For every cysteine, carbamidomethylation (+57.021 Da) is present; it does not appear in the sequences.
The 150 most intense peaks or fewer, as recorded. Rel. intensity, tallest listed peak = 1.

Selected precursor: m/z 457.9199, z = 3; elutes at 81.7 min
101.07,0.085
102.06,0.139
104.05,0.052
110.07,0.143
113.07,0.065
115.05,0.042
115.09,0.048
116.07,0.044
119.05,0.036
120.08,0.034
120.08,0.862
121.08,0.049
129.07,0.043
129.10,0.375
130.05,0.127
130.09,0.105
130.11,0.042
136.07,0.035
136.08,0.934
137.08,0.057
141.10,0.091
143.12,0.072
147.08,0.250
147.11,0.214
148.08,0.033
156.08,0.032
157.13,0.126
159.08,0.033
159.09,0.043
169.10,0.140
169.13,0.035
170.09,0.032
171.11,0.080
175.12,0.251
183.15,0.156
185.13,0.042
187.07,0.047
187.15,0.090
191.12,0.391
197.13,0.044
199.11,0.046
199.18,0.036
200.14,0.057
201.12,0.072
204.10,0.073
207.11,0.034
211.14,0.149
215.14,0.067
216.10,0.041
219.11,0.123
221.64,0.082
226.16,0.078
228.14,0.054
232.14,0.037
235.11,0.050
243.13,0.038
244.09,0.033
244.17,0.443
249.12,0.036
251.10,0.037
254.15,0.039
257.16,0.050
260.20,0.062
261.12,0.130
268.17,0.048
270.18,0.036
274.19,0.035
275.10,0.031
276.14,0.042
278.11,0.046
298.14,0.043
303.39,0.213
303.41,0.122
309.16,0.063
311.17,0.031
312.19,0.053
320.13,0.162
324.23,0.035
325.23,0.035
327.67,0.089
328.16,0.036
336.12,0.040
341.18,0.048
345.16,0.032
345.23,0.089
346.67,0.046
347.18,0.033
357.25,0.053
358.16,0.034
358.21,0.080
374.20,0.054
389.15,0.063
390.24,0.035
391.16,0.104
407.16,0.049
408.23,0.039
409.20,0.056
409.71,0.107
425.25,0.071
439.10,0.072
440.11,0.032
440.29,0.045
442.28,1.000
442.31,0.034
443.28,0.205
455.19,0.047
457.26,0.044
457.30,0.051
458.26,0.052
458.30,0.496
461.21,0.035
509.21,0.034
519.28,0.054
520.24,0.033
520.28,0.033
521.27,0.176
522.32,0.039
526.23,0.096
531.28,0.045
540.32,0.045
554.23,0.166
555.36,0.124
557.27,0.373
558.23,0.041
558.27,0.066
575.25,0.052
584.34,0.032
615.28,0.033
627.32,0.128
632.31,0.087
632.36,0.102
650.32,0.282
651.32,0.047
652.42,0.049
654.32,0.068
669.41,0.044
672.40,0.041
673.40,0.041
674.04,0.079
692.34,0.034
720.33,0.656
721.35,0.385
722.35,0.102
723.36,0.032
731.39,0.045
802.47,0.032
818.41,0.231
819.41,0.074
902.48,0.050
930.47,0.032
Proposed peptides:
* ADRVDYPLPAVR (confident)
PTMs: none
Backbone bonds with an ion: 8 of 11
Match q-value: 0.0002
Protein: Cytochrome c oxidase subunit 4 (COX4, Q9VIQ8)
Protein positions: 53-64
Termini: one end was not made by the enzyme
Order taken from the database: A1-D2, R3-D5
Peak labels:
- 442.28: y(4)
- 136.08: imm Y
- 720.33: b(6)
- 557.27: b(5)
- 175.12: y(1)
- 443.28: y(4) isotope
- 555.36: y(5)
- 345.23: y(3)
- 221.64: y(4)^2+
- 425.25: y(4)-NH3
- 558.27: b(5) isotope
- 137.08: imm Y isotope
- 409.20: b(7)^2+
- 257.16: y(2)-NH3
- 902.48: a(8)
- 652.42: y(6)
- 268.17: PAV internal
- 187.07: b(2)
- 274.19: y(2)
- 692.34: a(6)
- 159.08: a(2)
- 930.47: b(8)
- 584.34: y(10)-H2O^2+

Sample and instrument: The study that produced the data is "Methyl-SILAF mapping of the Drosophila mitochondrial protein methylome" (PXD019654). Source species: Drosophila melanogaster. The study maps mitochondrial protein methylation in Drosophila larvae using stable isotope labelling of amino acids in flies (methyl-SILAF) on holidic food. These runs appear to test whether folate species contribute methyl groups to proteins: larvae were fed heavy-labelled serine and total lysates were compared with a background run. The sample was digested using trypsin. Fragmentation method: HCD.